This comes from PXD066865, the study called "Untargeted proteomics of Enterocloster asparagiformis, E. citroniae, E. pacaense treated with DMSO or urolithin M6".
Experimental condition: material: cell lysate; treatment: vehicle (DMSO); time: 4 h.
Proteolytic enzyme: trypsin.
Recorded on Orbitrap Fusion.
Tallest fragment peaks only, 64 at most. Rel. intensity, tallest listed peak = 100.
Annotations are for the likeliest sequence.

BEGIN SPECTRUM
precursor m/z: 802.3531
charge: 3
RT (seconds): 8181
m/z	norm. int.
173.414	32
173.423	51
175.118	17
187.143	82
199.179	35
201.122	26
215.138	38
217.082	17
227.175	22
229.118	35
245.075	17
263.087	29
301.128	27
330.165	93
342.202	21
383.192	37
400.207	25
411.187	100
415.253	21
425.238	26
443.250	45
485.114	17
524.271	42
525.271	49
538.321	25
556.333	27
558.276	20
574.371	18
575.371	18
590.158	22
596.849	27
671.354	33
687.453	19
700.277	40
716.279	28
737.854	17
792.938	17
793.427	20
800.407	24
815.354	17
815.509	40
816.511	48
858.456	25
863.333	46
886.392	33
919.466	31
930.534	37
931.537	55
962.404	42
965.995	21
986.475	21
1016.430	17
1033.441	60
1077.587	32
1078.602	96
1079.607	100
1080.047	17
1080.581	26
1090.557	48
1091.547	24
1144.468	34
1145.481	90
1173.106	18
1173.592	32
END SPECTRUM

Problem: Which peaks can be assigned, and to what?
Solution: y2 at 263.087 | y5 at 700.277 | y6 at 863.333 | y7 at 962.404 | y8 at 1033.441 | b2 at 215.138 | b3 at 330.165 | b4 at 443.250 | b5 at 556.333 | b6 at 671.354 | b7 at 800.407 | b10 at 1145.481 | y2-H2O at 245.075 | y8-NH3 at 1016.430 | y9-NH3 at 1144.468 | b4-H2O at 425.238 | b5-H2O at 538.321 | a2 at 187.143 | a4 at 415.253 | int(LDL) at 342.202

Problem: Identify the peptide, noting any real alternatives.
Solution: TLDLLDEDDDVQAVYHNWDE
Match probability: 99%

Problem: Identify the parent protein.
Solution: Probable transcriptional regulatory protein ABID13_005685 (ABID13_005685, A0A3E2VFT0, Enterocloster citroniae), residues 223 to 242; number of other genes with the same peptide: 1.

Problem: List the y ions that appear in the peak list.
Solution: y2, y5, y6, y7 and y8.

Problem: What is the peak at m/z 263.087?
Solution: Ion y2 is the peak at m/z 263.087: the last 2 residues (DE), charge 1+.